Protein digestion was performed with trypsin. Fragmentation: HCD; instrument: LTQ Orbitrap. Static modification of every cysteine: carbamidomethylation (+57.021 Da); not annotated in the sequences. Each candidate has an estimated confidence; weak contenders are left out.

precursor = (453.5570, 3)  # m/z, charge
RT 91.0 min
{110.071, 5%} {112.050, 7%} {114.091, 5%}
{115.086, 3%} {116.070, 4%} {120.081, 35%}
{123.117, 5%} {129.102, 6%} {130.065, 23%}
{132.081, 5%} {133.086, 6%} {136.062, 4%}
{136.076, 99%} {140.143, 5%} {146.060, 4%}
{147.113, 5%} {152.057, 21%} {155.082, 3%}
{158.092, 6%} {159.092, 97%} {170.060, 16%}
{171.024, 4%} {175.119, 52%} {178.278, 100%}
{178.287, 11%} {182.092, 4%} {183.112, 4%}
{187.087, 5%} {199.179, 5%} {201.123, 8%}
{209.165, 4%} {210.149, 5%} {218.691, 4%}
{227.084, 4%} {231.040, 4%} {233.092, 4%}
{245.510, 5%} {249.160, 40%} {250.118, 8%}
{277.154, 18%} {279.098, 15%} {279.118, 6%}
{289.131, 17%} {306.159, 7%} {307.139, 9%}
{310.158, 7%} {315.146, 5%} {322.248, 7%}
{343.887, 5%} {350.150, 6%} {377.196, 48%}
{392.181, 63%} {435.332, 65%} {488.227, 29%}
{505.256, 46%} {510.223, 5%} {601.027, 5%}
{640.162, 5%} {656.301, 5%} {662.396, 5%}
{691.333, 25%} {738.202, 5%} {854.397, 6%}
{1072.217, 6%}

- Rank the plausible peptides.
  LYDLYWQAMR, firm

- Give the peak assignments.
  175.119: y1 | 306.159: y2 | 377.196: y3 | 691.333: y5 | 277.154: b2 | 392.181: b3 | 158.092: y1-NH3 | 289.131: y2-NH3 | 488.227: y4-NH3 | 249.160: a2 | 279.098: int. YD | 315.146: int. WQ | 350.150: int. YW | 136.076: imm. Y | 159.092: imm. W

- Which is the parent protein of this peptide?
  Myb-binding protein 1A (Mybbp1a, Q7TPV4), residues 1132 to 1141.

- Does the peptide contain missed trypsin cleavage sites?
  Zero.